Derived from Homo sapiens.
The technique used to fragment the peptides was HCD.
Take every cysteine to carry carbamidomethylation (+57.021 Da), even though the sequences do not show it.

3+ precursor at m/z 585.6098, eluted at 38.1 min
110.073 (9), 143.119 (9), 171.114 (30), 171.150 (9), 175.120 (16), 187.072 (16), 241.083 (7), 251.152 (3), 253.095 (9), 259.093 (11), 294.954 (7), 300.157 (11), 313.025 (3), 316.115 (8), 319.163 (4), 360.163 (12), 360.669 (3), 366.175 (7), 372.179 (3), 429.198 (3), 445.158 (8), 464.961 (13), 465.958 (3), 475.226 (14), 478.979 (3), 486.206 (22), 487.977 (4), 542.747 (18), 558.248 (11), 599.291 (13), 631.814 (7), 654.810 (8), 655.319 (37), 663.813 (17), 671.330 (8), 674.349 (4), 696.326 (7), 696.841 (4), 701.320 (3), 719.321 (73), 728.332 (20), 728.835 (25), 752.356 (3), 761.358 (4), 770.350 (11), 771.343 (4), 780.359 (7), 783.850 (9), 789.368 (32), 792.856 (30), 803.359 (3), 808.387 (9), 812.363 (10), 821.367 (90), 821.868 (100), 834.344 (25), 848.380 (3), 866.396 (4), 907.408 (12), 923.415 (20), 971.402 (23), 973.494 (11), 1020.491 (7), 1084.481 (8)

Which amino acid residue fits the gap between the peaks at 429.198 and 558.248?
With a residue mass of 129.043, glutamate (E) matches the gap of 129.050.

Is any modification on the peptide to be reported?
Yes. Modification(s): oxidation on M11.

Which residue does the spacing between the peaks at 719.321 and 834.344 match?
The step is 115.023; aspartate (D) has residue mass 115.027 and matches it.

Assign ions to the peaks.
175.120,y1 +R
475.226,y4 +GQD
719.321,y6 +PM[Oxidation]
360.163,y6^2
834.344,y7 +D
971.402,y8 +H
486.206,y8^2
1084.481,y9 +L
542.747,y9^2
599.291,y10^2 +L
663.813,y11^2 +E
728.332,y12^2 +E
792.856,y13^2 +E
821.367,y14^2 +G
171.114,b2 +LG
300.157,b3 +E
429.198,b4 +E
558.248,b5 +E
671.330,b6 +L
655.319,y6-CH4SO
770.350,y7-CH4SO
907.408,y8-CH4SO
1020.491,y9-CH4SO
631.814,y11-CH4SO^2
654.810,y11-H2O^2
783.850,y13-H2O^2
789.368,y14-CH4SO^2
812.363,y14-H2O^2
143.119,a2
187.072,int(GE)
241.083,int(EE-H2O)
251.152,int(LH)
253.095,int(HD)
259.093,int(EE)
316.115,int(GEE)
372.179,int(EEL)
445.158,int(GEEE)
110.073,imm(H)
728.835,y12^2+i
821.868,y14^2+i

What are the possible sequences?
LGEEELLHDPM[Oxidation]GQDR
Chance of being right: 99%